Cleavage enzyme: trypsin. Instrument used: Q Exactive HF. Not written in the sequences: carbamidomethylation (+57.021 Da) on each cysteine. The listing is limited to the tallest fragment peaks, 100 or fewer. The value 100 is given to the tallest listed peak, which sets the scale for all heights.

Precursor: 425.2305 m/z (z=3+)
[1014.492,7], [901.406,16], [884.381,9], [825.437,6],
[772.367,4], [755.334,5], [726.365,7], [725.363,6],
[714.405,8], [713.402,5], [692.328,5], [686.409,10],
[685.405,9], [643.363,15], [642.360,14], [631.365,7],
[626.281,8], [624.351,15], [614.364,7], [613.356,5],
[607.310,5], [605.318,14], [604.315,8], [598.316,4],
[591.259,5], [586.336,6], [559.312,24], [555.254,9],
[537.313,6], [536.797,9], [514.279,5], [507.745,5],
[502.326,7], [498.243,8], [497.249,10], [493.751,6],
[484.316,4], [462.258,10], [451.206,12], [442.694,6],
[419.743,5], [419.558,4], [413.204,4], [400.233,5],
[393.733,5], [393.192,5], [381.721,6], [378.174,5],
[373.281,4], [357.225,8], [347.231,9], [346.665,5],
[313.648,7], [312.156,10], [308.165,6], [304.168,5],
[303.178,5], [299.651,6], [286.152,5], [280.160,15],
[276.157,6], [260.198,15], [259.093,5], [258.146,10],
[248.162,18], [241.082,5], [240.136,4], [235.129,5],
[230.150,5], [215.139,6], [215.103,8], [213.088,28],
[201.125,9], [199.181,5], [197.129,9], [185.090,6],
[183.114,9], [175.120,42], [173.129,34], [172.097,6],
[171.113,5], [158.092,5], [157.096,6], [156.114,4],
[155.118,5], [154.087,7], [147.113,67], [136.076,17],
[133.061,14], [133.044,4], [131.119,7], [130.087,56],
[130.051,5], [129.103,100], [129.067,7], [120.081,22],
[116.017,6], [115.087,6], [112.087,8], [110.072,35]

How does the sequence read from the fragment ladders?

The precursor m/z of 425.2305 at charge 3+ translates to a neutral mass of 1272.670 Da.

y series, reading in from the C-terminus, initial value water plus a proton (19.018):
y1 147.113: +128.095 = K
y2 260.198: +113.085 = L/I
y3 373.281: +113.083 = L/I
y4 502.326: +129.045 = E
y5 631.365: +129.039 = E
Step from the last y ion to MH+: 642.31 = residues left unassigned

b ions, from the N-terminus, starting at a proton (1.007):
b? 400.233: +399.226 = residues left unassigned
b? 514.279: +114.046 = N
b? 772.367: +258.088 = possibly E + E
b? 901.406: +129.039 = E
b? 1014.492: +113.086 = L/I
From the end of the b ladder to the whole peptide (MH+, less water): 241.17 = a gap that could be K + L/I

Across the two ladders, b 514.279 to the complement of y 631.365: 129.04 = E

The steps fix <399.226>NEEELLK, where a mass stands for residues that they leave open. L is written for L/I.

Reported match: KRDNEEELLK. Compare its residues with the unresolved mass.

- KRD: calculated 399.223, observed 399.226
The peptide's calculated mass is 1272.667 Da.

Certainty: firm, 99%
Explained peaks: 147.11 is y1 | 260.20 is y2 | 373.28 is y3 | 502.33 is y4 | 631.37 is y5 | 400.23 is b3 | 514.28 is b4 | 772.37 is b6 | 901.41 is b7 | 451.21 is b7^2+ | 1014.49 is b8 | 507.75 is b8^2+ | 129.10 is y1-H2O | 130.09 is y1-NH3 | 484.32 is y4-H2O | 613.36 is y5-H2O | 497.25 is b4-NH3 | 313.65 is b5-NH3^2+ | 755.33 is b6-NH3 | 378.17 is b6-NH3^2+ | 884.38 is b7-NH3 | 442.69 is b7-NH3^2+ | 419.56 is parent-NH3^3+ | 112.09 is Imm-R-NH3